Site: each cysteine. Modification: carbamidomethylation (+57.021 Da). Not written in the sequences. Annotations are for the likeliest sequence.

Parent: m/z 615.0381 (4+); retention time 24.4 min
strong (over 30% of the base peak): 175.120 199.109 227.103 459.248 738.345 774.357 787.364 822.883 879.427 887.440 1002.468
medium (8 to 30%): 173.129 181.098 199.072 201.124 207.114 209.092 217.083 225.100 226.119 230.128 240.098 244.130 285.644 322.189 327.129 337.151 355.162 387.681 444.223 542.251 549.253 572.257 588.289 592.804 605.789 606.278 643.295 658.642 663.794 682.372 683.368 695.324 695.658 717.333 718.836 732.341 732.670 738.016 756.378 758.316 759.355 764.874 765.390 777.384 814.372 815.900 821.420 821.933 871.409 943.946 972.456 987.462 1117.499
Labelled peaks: 175.12: y1 +R | 322.19: y2 +F | 459.25: y3 +H | 230.13: y3^2 | 588.29: y4 +E | 717.33: y5 +E | 774.36: y6 +G | 387.68: y6^2 | 887.44: y7 +L | 444.22: y7^2 | 1002.47: y8 +D | 285.64: y4-18^2
Proposed peptide: EAQQS[+27.9949]EIAHRYNDLGEEHFR
Chance of being right: 0.15
Alternative assignments: [+27.9949]-EAQQSEIAHRYNDLGEEHFR - 0.15
Observed mass: 2456.123 Da

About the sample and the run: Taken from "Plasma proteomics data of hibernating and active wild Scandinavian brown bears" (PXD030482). The sample derives from Ursus arctos arctos. Conditions of this sample: material: blood plasma (EDTA); extract: 50K MWCO filter permeate. The proteins underwent trypsin digestion. Precursors were fragmented using HCD; instrument: Q Exactive HF.